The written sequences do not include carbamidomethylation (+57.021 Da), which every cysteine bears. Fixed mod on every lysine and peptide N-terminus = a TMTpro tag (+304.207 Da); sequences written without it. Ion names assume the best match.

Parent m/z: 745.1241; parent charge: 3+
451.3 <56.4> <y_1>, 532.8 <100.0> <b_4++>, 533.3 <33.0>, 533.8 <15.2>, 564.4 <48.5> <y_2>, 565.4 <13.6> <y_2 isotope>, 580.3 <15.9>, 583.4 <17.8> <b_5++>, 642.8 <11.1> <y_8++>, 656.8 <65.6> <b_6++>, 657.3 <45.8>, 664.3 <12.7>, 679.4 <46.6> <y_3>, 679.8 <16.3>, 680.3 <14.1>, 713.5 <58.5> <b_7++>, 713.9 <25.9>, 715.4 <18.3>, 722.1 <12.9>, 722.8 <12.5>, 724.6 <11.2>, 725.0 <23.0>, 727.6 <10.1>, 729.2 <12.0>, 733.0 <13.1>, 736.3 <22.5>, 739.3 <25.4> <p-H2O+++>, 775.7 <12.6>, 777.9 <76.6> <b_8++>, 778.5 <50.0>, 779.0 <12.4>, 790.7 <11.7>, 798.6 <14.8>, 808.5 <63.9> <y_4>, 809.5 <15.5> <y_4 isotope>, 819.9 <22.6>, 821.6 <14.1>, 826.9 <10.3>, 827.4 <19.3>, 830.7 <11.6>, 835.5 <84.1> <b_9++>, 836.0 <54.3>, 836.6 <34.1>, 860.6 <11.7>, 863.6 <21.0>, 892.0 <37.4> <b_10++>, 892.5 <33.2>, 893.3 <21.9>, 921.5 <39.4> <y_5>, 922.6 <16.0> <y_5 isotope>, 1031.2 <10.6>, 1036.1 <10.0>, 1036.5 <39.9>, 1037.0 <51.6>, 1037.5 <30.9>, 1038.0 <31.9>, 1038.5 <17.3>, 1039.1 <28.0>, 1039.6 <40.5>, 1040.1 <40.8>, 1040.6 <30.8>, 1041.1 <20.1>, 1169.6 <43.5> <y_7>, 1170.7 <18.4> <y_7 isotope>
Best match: KLVDTFLEDIK, probability 99%
Modifications: only the fixed ones
Calculated monoisotopic mass: 2232.3551 Da
Precursor mass error: -2.1 ppm
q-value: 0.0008
Protein: Alpha-1-antitrypsin (LOC701220, A0A5F8ANV5)
Protein positions: 150-160
Taxon: Macaca mulatta
Peptide ends: one end was not made by the enzyme

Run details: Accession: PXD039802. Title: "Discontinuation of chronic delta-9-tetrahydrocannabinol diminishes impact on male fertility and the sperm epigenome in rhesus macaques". Source organism: Macaca mulatta. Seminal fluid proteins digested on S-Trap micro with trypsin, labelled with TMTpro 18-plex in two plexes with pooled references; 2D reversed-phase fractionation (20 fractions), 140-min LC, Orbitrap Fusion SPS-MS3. Sample conditions: run type: fraction series; material: seminal fluid; mixed conditions: pre-THC, moderate THC, heavy THC and post-discontinuation samples plus pooled reference. The digestion used trypsin. Instrument: Orbitrap Fusion. Fragment masses are of low resolution, good to about 0.5 m/z.